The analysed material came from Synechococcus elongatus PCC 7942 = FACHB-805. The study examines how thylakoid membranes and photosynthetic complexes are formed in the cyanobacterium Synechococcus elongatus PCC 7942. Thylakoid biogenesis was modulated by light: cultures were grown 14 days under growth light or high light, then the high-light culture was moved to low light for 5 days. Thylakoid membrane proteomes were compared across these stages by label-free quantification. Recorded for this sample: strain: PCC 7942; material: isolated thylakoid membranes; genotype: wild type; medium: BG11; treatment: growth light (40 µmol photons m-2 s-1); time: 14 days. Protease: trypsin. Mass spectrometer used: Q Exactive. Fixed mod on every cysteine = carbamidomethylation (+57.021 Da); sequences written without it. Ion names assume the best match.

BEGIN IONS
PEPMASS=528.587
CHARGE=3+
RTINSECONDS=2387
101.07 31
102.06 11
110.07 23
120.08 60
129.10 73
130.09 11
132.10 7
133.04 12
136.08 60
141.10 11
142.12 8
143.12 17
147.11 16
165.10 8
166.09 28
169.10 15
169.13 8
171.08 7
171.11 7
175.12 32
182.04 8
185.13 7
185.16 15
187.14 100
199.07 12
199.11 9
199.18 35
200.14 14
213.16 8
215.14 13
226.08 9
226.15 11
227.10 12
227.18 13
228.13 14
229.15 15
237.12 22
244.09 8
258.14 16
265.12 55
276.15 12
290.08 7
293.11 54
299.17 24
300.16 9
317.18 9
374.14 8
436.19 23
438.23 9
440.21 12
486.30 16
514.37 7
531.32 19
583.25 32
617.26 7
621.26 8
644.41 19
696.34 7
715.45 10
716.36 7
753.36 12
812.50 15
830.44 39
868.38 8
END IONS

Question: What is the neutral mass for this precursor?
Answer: Evaluating 3 × (m/z − 1.00728) gives 1582.739 Da.

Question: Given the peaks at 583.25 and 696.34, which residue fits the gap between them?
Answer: Observed difference: 113.09. Matching residue: leucine or isoleucine (L/I). Residue mass: 113.08.

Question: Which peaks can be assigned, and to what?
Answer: 147.11 y(1)+ +K | 276.15 y(2)+ +E | 436.19 y(3)+ +C | 583.25 y(4)+ +F | 696.34 y(5)+ +L | 753.36 y(6)+ +G | 868.38 y(7)+ +D | 621.26 y(10)++ +PEM(ox) | 215.14 b(2)+ +TL | 716.36 b(6)+ | 129.10 y(1)-H2O+ | 130.09 y(1)-NH3+ | 258.14 y(2)-H2O+ | 187.14 a(2)+ | 374.14 internal PEM(ox) | 102.06 imm. E | 120.08 imm. F | 133.04 imm. C(cam)

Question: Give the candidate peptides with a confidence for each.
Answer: TLKPEM(ox)DGLFCEK
Probability correct: 0.99
Next best: none in contention

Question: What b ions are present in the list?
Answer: b2 and b6.